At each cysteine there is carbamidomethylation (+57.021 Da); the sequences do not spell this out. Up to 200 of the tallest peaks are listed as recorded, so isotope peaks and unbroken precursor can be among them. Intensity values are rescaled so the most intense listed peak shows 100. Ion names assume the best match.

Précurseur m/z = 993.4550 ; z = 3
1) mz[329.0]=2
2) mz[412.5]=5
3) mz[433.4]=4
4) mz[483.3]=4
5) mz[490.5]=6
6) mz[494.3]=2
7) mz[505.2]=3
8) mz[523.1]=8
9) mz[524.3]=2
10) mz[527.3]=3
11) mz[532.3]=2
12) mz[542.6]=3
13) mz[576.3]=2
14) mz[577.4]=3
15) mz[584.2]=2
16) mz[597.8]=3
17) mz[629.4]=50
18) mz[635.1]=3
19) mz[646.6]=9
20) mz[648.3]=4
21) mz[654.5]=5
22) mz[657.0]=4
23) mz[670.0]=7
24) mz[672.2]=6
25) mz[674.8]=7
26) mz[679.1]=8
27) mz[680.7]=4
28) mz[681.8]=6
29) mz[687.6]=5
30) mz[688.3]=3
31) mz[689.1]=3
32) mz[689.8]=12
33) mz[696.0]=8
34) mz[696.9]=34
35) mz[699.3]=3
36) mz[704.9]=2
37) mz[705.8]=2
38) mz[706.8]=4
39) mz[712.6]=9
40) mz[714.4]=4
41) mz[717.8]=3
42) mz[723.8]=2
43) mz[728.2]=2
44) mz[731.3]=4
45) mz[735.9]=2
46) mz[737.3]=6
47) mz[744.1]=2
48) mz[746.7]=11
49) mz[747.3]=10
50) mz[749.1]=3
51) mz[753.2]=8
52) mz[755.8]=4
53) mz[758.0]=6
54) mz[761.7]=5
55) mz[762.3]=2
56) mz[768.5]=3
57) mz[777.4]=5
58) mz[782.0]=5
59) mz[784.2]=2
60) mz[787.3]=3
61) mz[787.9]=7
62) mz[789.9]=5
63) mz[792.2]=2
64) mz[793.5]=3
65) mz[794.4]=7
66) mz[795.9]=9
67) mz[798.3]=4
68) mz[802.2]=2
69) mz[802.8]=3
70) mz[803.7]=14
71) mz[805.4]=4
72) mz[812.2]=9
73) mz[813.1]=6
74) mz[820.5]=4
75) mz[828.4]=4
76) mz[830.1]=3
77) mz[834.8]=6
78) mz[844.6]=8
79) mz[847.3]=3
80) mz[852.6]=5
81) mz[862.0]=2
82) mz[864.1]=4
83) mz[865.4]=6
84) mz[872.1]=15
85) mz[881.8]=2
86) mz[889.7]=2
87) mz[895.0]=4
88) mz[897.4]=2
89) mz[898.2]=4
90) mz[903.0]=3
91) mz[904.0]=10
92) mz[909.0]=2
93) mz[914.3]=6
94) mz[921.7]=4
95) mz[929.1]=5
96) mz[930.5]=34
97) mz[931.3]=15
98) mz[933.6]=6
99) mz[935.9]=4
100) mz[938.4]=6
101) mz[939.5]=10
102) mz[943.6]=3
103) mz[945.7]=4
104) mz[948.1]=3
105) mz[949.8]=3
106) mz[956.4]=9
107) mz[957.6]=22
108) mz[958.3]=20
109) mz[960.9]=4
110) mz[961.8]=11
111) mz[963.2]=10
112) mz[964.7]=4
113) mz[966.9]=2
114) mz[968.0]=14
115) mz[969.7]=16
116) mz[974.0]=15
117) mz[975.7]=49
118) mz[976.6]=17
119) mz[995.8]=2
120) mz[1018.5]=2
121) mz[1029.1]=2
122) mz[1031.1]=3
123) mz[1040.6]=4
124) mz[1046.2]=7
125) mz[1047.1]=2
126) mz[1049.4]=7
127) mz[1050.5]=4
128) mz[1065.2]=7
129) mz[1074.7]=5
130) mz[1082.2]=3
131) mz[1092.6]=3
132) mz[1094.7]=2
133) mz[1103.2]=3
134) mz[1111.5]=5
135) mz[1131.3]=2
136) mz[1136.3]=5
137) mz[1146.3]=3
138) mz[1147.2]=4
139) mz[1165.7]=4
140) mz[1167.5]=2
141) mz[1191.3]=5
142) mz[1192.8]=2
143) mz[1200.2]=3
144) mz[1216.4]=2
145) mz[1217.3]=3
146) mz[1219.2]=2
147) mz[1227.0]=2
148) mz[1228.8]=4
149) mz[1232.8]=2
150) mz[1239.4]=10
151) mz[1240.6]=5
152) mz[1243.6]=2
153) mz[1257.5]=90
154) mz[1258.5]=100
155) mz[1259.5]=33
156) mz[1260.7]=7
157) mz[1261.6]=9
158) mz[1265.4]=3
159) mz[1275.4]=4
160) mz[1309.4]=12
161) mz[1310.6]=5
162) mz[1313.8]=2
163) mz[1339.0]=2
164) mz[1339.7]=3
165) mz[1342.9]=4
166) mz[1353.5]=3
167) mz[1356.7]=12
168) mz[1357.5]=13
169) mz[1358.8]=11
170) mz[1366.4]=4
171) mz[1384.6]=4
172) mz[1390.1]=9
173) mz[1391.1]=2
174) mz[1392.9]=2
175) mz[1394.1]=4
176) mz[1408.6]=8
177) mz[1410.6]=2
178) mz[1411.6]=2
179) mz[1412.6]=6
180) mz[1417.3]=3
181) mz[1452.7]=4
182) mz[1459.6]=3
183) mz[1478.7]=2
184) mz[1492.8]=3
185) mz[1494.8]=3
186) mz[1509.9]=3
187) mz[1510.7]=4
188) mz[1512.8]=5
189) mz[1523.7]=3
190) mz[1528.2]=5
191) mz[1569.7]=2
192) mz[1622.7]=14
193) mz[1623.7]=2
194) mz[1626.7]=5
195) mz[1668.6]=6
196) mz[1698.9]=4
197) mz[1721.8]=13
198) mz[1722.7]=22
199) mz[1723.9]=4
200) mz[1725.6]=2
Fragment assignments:
y11++: 629.4
y12++: 679.1
b12-H2O++: 696.9
b13-H2O++ or b13-NH3++: 746.7
b14++ or y7-H2O+: 812.2
y17++: 957.6
b17++: 968.0
y11-H2O+: 1239.4
y11+: 1257.5
b11+: 1309.4
b11+ isotope: 1310.6
y12+: 1356.7
b12+: 1410.6
b12+ isotope: 1411.6
b14+: 1622.7
b14+ isotope: 1623.7
b15+: 1721.8
What it could be:
1) SLYDNDTQKDETVLVPDNTSDTDHQK (prob. 90%)
Modifications: none
Theoretical neutral mass: 2977.3425 Da
Cleavages seen: 6 of 25
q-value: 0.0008
From protein: Survival protein SurE-like phosphatase/nucleotidase domain-containing protein (KP509_18G063200, A0A8T2SQ37)
Neutral mass: 2977.343 Da

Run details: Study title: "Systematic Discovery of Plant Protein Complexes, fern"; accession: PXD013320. The sample under study is from Ceratopteris richardii. Sample details: run type: fraction series; material: frond extract; extract: native extract, size exclusion chromatography. The protein sample was treated with trypsin for digestion. Instrument used: Orbitrap Fusion. Fragment masses are of low resolution, good to about 0.5 m/z.